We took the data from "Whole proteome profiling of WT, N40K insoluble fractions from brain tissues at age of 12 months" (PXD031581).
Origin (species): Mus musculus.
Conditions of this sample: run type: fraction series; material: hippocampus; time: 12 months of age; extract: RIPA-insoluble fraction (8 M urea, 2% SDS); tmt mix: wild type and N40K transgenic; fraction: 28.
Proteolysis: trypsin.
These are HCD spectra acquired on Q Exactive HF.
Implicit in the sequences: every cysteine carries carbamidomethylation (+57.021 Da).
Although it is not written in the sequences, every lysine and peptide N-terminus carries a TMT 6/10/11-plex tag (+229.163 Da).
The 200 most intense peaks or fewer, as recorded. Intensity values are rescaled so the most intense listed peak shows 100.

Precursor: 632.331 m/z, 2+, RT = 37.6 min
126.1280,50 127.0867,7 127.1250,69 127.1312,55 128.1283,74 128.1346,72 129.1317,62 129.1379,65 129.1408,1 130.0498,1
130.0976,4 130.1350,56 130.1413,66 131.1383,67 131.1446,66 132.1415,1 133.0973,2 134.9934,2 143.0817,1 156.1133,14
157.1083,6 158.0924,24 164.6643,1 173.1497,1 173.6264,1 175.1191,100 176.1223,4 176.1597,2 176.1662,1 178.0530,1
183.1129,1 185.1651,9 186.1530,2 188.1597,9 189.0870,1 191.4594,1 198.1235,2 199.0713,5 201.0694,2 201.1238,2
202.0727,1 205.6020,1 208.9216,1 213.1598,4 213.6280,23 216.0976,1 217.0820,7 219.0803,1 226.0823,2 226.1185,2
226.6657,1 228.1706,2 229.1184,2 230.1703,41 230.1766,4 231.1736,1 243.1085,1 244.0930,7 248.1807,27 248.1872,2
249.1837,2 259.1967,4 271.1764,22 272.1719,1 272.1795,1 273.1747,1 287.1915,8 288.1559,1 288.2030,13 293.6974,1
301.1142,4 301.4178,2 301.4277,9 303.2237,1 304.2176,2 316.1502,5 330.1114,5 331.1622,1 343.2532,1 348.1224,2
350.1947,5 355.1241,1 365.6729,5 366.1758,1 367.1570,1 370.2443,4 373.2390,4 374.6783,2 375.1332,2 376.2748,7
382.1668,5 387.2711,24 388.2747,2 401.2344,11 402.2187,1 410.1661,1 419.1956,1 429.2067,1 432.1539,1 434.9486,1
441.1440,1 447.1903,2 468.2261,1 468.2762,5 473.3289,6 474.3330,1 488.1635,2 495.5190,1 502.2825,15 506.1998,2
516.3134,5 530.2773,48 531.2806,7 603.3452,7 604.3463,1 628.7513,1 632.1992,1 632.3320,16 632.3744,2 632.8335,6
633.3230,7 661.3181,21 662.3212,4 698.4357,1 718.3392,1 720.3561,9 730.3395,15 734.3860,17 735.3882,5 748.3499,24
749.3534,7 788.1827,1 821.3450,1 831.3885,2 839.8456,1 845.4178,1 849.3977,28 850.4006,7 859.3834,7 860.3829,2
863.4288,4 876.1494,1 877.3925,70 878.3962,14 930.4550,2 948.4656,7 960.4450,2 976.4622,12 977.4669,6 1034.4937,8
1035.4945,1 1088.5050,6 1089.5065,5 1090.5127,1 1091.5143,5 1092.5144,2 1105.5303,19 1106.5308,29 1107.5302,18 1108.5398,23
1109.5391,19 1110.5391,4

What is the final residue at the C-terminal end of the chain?
The residue is arginine (R).

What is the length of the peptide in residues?
Residues: 9.

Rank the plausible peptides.
GNEMSEVLR
Est. probability: 0.99

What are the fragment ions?
175.1191 y1, 288.2030 y2, 387.2711 y3, 516.3134 y4, 603.3452 y5, 734.3860 y6, 863.4288 y7, 287.1915 b1, 401.2344 b2, 530.2773 b3, 661.3181 b4, 748.3499 b5, 877.3925 b6, 976.4622 b7, 157.1083 y1-H2O, 158.0924 y1-NH3, 271.1764 y2-NH3, 370.2443 y3-NH3, 845.4178 y7-H2O, 960.4450 y8-NH3, 730.3395 b5-H2O, 859.3834 b6-H2O, 259.1967 a1, 373.2390 a2, 502.2825 a3, 633.3230 a4, 720.3561 a5, 849.3977 a6, 948.4656 a7, 632.3320 precursor^2, 185.1651 int. VL-CO, 189.0870 int. SE-CO, 199.0713 int. SE-H2O, 201.0694 int. MS-H2O, 201.1238 int. EV-CO, 213.1598 int. VL, 216.0976 int. NE-CO, 217.0820 int. SE, 219.0803 int. MS, 226.0823 int. NE-H2O, 229.1184 int. EV, 244.0930 int. NE, 316.1502 int. SEV, 330.1114 int. EMS-H2O, 348.1224 int. EMS, 375.1332 int. NEM, 447.1903 int. MSEV, 230.1703 cleaved tag, 126.1280 reporter, 127.1250 reporter, 127.1312 reporter, 128.1283 reporter, 128.1346 reporter, 129.1317 reporter, 129.1379 reporter, 129.1408 reporter, 130.1350 reporter, 130.1413 reporter, 131.1383 reporter, 131.1446 reporter, 132.1415 reporter isotope, 176.1223 y1 isotope, 231.1736 cleaved tag isotope, 272.1795 y2-NH3 isotope, 388.2747 y3 isotope, 531.2806 b3 isotope, 604.3463 y5 isotope, 632.8335 precursor^2 isotope, 662.3212 b4 isotope, 735.3882 y6 isotope, 749.3534 b5 isotope, 850.4006 a6 isotope, 860.3829 b6-H2O isotope, 878.3962 b6 isotope, 977.4669 b7 isotope

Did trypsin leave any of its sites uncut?
No.